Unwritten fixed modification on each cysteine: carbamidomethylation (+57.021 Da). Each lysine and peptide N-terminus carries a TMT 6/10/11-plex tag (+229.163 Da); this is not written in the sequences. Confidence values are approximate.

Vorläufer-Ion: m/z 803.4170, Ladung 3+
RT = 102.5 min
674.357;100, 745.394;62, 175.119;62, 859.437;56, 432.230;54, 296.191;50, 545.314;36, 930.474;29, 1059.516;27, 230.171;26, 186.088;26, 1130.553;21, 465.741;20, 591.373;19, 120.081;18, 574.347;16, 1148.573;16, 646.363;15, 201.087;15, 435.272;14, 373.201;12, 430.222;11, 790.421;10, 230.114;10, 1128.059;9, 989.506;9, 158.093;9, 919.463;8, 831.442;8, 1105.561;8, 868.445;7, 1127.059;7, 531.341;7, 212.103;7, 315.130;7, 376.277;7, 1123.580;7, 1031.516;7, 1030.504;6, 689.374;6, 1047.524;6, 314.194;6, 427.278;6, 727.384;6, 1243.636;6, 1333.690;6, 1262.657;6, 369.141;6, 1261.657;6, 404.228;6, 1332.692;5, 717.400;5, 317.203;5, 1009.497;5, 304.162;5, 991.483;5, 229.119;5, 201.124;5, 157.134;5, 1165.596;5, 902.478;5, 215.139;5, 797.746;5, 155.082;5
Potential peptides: {"SDLEANAEALTQETDFLRR": 0.99}
Share of listed intensity explained: 84%
Bond coverage: 13 of 18
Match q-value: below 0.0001
Neutral mass: 2407.229 Da
Stretches of unproven order: T11-E13, T14-D15, F16-R18
Peak labels: 175.119 is y1+ | 591.373 is y4+ | 296.191 is y4++ | 404.228 is y6++ | 1165.596 is y9+ | 317.203 is b1+ | 432.230 is b2+ | 545.314 is b3+ | 674.357 is b4+ | 745.394 is b5+ | 859.437 is b6+ | 930.474 is b7+ | 1059.516 is b8+ | 1130.553 is b9+ | 1243.636 is b10+ | 158.093 is y1-NH3+ | 314.194 is y2-NH3+ | 427.278 is y3-NH3+ | 574.347 is y4-NH3+ | 689.374 is y5-NH3+ | 790.421 is y6-NH3+ | 919.463 is y7-NH3+ | 1047.524 is y8-NH3+ | 1148.573 is y9-NH3+ | 1261.657 is y10-NH3+ | 1332.692 is y11-NH3+ | 727.384 is b5-H2O+ | 646.363 is a4+ | 717.400 is a5+ | 831.442 is a6+ | 902.478 is a7+ | 1031.516 is a8+ | 797.746 is precursor-NH3+++ | 186.088 is int(AN) | 201.087 is int(EA) | 201.124 is int(DL-CO) | 212.103 is int(TQ-H2O) | 215.139 is int(LT) | 229.119 is int(DL) | 230.114 is int(TQ) | 315.130 is int(EAN) | 120.081 is Imm-F | 230.171 is cleaved tag | 1262.657 is y10-NH3+ isotope | 1333.690 is y11-NH3+ isotope

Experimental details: Sample source (organism): Mus musculus. Proteins were cut into peptides with trypsin. Spectra from Orbitrap Fusion Lumos.